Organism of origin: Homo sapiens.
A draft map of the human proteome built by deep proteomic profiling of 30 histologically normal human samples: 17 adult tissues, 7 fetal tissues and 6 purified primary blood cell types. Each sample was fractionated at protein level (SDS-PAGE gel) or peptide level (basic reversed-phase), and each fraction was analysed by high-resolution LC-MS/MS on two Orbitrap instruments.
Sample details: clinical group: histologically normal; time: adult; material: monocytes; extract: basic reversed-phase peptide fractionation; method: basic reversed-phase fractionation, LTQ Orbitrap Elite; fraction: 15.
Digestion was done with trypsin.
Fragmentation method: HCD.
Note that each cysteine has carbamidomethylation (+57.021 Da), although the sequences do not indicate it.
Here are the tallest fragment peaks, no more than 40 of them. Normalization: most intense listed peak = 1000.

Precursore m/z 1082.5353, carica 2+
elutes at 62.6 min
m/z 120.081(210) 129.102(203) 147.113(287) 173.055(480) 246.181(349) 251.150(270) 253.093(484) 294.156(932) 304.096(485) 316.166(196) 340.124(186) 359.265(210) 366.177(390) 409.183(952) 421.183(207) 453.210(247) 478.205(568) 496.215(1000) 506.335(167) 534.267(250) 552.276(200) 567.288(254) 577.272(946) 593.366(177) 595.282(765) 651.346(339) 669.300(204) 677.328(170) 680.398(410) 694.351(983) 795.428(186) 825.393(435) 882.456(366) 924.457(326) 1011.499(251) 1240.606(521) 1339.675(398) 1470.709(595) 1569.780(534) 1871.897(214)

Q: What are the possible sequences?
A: (carb)-LHDSVVMVTQESDSSFLVK - 99%

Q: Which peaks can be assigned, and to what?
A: b(4) at 496.215, b(6) at 694.351, b(3) at 409.183, b(5)-H2O at 577.272, b(2) at 294.156, b(5) at 595.282, y(13) at 1470.709, b(4)-H2O at 478.205, y(14) at 1569.780, y(11) at 1240.606, HD internal at 253.093, b(7) at 825.393, y(6) at 680.398, y(12) at 1339.675, y(8) at 882.456, y(2) at 246.181, b(8) at 924.457, y(1) at 147.113, a(5) at 567.288, y(9) at 1011.499, y(3) at 359.265, imm(F) at 120.081, a(1) at 129.102, HDS internal at 340.124, y(7) at 795.428, y(5) at 593.366, y(4) at 506.335